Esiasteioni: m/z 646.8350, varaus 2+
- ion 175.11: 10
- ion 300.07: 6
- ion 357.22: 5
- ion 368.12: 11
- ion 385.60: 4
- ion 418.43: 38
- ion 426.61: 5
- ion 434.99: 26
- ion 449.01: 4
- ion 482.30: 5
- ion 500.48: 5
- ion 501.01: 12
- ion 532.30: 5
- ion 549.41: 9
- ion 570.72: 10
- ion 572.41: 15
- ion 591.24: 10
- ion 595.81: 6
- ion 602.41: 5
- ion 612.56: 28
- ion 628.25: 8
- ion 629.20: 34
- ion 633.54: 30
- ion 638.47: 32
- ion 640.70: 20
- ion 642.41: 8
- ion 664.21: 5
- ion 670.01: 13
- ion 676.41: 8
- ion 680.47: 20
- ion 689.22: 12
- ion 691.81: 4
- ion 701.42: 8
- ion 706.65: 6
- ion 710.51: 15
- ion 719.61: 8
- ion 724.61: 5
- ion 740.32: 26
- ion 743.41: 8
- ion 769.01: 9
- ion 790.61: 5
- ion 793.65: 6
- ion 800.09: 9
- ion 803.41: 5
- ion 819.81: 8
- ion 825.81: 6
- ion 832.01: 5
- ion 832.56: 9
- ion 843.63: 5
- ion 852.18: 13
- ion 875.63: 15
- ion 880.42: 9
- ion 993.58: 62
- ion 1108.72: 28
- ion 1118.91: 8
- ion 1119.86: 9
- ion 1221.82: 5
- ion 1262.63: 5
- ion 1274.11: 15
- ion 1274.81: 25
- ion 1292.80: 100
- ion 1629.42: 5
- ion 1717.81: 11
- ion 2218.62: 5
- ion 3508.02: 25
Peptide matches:
* ALDISLFDKDR (prob. 0.99)
PTMs: none
Formula: C57H93N15O19
Mass error: -16.8 ppm
Share of listed intensity explained: 26%
Bonds covered: 8 of 10
Protein: Ion-translocating oxidoreductase complex, subunit C (rnfC2, A0A975GG94)
Protein positions: 301-311
Taxon: Desulfonema limicola
Measured neutral mass: 1291.655 Da
Order not shown by the fragments: F7-D8, K9-D10
Peak annotations: 175.11 (y1), 418.43 (y3), 680.47 (y5), 793.65 (y6), 880.42 (y7), 993.58 (y8), 1108.72 (y9), 1221.82 (y10), 300.07 (b3), 500.48 (b5), 875.63 (b8), 1118.91 (b10), 602.41 (y10-H2O(2+)), 482.30 (b5-H2O), 743.41 (b7-NH3), 385.60 (a4)

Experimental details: The sample derives from Desulfonema limicola str. Jadebusen. Recorded for this sample: strain: Jadebusen; material: cells; extract: whole-cell urea/thiourea lysate, tryptic in-solution digest (shotgun). Protein cleavage by trypsin. Mass spectrometer used: Bruker Daltonics amaZon series. Fragment masses are of low resolution, good to about 0.5 m/z.